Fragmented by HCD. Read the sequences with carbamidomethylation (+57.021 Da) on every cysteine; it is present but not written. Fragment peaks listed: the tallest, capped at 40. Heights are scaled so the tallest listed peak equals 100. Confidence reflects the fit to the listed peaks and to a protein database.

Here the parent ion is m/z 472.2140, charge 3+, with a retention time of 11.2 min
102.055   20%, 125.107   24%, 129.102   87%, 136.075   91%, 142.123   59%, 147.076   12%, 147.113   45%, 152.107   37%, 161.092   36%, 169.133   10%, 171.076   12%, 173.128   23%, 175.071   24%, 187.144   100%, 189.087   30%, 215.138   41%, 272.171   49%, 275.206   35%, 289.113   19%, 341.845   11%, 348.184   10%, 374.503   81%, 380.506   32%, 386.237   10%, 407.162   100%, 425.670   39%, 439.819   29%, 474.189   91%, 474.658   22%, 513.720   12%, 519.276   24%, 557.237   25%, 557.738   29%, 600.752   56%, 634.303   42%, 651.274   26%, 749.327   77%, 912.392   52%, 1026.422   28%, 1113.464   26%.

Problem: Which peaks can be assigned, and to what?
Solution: 102.055 -> imm. E, 129.102 -> y(1)-H2O, 136.075 -> imm. Y, 147.076 -> internal SS-CO, 147.113 -> y(1), 161.092 -> internal TS-CO, 171.076 -> internal TS-H2O, 175.071 -> internal SS, 187.144 -> a(2), 189.087 -> internal TS, 215.138 -> b(2), 275.206 -> y(2), 289.113 -> internal SSN, 386.237 -> y(3)-H2O, 513.720 -> y(8)^2, 519.276 -> y(4), 557.237 -> y(9)^2, 557.738 -> y(9)^2 iso1, 600.752 -> y(10)^2, 634.303 -> y(5), 651.274 -> y(11)^2, 749.327 -> y(6), 912.392 -> y(7), 1113.464 -> y(9)

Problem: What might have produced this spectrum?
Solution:
1) LTSSNYDDDEKK - 99%

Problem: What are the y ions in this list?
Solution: y1, y2, y4, y5, y6, y7, y8, y9, y10 and y11.

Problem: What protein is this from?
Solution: DNA topoisomerase 2-alpha (TOP2A, P11388), residues 146 to 157 (not unique: other genes encoding it, 1).